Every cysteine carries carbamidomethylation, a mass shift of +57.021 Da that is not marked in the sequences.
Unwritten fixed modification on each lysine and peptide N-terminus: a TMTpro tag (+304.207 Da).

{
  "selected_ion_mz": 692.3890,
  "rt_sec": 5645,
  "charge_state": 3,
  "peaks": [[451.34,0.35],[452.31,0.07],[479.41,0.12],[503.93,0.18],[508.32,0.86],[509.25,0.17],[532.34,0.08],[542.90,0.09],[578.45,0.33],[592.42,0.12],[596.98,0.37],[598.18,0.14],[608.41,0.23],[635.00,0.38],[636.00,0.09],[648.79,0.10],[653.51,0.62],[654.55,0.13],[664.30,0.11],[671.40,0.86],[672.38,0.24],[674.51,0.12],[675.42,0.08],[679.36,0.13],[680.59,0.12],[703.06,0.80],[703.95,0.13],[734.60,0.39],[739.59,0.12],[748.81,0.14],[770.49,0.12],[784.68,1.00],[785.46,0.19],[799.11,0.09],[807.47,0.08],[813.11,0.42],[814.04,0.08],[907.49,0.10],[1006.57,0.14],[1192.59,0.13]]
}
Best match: IWN[Deamidated]GMVGELVYGK (prob. 85%)
Modifications: deamidation on N3 | Monoisotopic mass: 2074.1418 Da | Error: +1.6 ppm | Bond coverage: 9 of 12 | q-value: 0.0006 | Residues the ladder does not order: I1-N3, G4-M5
Annotated peaks:
* 784.68 = b11^2+
* 671.40 = y3
* 508.32 = y2
* 703.06 = b10^2+
* 653.51 = b9^2+
* 813.11 = b12^2+
* 596.98 = b8^2+
* 451.34 = y1
* 672.38 = y3 isotope
* 503.93 = b6^2+
* 509.25 = y2 isotope
* 1006.57 = b6
* 679.36 = y10^2+
* 1192.59 = b8
* 770.49 = y4
* 907.49 = b5
* 532.34 = b7^2+
* 452.31 = y1 isotope

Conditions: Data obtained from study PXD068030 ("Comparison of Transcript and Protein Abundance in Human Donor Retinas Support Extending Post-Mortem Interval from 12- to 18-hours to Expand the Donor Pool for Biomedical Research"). Biological source: Homo sapiens. Recorded for this sample: material: retina (macular punch inferior to fovea); mixed in multiplex: post-mortem interval 12 h and 18 h, 7 donors; fraction: high pH fraction 32% acetonitrile. The digest was prepared with trypsin. Instrument used: Orbitrap Eclipse. Fragmentation used: CID. MS2 resolution: low (0.5 m/z tolerance).